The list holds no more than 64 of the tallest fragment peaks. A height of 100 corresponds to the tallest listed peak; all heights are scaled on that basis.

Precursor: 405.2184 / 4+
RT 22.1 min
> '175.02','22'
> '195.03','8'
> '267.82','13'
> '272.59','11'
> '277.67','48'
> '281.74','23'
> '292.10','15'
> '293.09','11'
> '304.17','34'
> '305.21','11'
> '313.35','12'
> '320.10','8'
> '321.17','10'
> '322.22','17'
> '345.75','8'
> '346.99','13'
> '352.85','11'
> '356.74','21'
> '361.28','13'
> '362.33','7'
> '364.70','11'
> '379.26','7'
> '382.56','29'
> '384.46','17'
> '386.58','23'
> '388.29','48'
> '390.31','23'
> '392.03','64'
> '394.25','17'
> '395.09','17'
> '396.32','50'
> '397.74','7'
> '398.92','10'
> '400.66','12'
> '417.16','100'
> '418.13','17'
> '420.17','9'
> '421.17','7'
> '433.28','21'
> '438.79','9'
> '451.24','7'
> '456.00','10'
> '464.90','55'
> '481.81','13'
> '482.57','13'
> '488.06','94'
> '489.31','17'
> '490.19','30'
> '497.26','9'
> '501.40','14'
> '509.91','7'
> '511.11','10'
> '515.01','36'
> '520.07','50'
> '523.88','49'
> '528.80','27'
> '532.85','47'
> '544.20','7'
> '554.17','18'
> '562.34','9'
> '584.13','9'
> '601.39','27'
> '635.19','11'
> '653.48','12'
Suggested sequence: K(+304.21)EQDTSAHLER
How sure: 85%
Other contenders: (+304.21)-KEQDTSAHLER, 10%
The fragments leave the site open.
Formula: C61[13C]7H113N19[15N]2O24; Intensity explained: 35%; Neutral mass: 1616.844 Da
Fragment annotation (top candidate): 175.02 y1, 277.67 y4(2+), 281.74 b2(2+), 304.17 y2, 313.35 y5(2+), 345.75 b3(2+), 356.74 y6(2+), 417.16 y3, 418.13 y3 M+1, 464.90 y8(2+), 497.26 b6(2+), 528.80 y9(2+), 532.85 b7(2+), 544.20 b2-H2O, 554.17 y4, 562.34 b2, 601.39 b8(2+)

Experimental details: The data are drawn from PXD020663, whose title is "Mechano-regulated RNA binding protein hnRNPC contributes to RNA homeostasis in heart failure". The biological material was derived from Homo sapiens. enzyme=trypsin. The instrument in this experiment was Orbitrap Fusion Lumos; ions were fragmented by CID. Low-resolution MS/MS; allow 0.5 m/z on fragment masses.